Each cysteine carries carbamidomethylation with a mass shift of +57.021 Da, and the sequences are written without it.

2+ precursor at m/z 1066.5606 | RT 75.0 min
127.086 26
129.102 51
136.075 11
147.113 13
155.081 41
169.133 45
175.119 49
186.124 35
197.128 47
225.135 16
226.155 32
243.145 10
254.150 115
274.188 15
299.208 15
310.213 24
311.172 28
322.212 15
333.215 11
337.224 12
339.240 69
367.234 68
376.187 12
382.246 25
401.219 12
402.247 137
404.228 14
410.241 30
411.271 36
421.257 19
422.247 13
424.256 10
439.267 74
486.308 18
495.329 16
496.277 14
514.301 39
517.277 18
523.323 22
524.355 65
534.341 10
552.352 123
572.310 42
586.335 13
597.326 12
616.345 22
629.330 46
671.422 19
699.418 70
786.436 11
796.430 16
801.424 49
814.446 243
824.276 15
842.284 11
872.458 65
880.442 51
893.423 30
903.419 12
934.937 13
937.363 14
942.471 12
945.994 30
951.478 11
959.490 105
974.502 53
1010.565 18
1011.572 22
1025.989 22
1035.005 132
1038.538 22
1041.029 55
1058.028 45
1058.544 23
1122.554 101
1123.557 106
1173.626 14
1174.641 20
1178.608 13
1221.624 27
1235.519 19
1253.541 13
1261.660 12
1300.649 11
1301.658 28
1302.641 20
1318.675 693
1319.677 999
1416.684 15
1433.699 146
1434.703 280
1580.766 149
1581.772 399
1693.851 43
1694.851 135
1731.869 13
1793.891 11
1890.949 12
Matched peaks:
mz,ion
175.12,y1 +R
274.19,y2 +V
402.25,y3 +Q
517.28,y4 +D
616.35,y5 +V
801.42,y7 +GQ
872.46,y8 +A
959.49,y9 +S
1122.55,y10 +Y
1221.62,y11 +V
1318.68,y12 +P
1433.70,y13 +D
1580.77,y14 +F
1693.85,y15 +I
186.12,b2 +GK
243.15,b3 +G
439.27,b5 +PV
552.35,b6 +I
699.42,b7 +F
814.45,b8 +D
1010.57,b10 +PV
1173.63,b11 +Y
942.47,y9-NH3
1300.65,y12-H2O
1301.66,y12-NH3
1416.68,y13-NH3
225.14,b3-H2O
421.26,b5-H2O
534.34,b6-H2O
796.43,b8-H2O
411.27,a5
524.36,a6
671.42,a7
254.15,internal-GPV
310.21,internal-PVI
367.23,internal-GPVI
376.19,internal-IFD
382.25,internal-KGPV
572.31,internal-PVIFD
136.08,imm Y
1011.57,b10 isotope
1123.56,y10 isotope
1319.68,y12 isotope
Leading candidate: GKGPVIFDPVYSAGQVDQVR (99%)
Calculated mass: 2131.1062 Da
Share of listed intensity explained: 64%
Bond coverage: 16 of 19
Source protein: Uroporphyrinogen decarboxylase (KIW84_053866, A0A9D4WWA2)
Species: Pisum sativum
Residues the ladder does not order: G1-K2, P4-V5, G14-Q15

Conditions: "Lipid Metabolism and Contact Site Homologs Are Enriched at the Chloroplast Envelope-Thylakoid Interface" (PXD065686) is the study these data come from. Species of origin: Lathyrus oleraceus. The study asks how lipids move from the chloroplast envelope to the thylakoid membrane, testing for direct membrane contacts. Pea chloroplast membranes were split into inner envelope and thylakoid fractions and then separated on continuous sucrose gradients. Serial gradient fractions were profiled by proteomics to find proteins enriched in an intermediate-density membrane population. Cleaved with trypsin. Measured on Orbitrap Eclipse.